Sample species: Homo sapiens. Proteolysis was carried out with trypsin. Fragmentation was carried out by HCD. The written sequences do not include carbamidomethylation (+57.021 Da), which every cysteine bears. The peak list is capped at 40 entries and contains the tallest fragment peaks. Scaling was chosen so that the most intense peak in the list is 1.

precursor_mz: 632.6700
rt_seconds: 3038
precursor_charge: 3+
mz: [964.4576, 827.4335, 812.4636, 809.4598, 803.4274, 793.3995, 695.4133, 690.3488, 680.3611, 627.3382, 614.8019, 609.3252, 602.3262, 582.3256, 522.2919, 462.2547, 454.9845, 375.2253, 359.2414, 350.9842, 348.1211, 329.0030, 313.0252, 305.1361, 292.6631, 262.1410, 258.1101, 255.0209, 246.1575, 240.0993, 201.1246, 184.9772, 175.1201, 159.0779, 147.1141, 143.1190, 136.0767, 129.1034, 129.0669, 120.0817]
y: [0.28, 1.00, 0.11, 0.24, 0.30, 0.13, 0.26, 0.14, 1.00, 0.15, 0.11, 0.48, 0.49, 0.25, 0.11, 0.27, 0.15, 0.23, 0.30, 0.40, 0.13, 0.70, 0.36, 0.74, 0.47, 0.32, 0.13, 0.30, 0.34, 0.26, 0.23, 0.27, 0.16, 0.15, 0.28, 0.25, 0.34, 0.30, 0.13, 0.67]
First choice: EQIKVLN[Deamidated]DKFASFIDK
Conf.: tentative
Runners-up: EQIKVLNDKFASFIDK with an M+1 precursor, tentative
Precursor neutral mass: 1894.988 Da
Annotation for the first candidate:
  120.0817 immonium F
  129.1034 y1-H2O
  147.1141 y1
  240.0993 b2-H2O
  258.1101 b2
  262.1410 y2
  375.2253 y3
  522.2919 y4
  609.3252 y5
  680.3611 y6
  827.4335 y7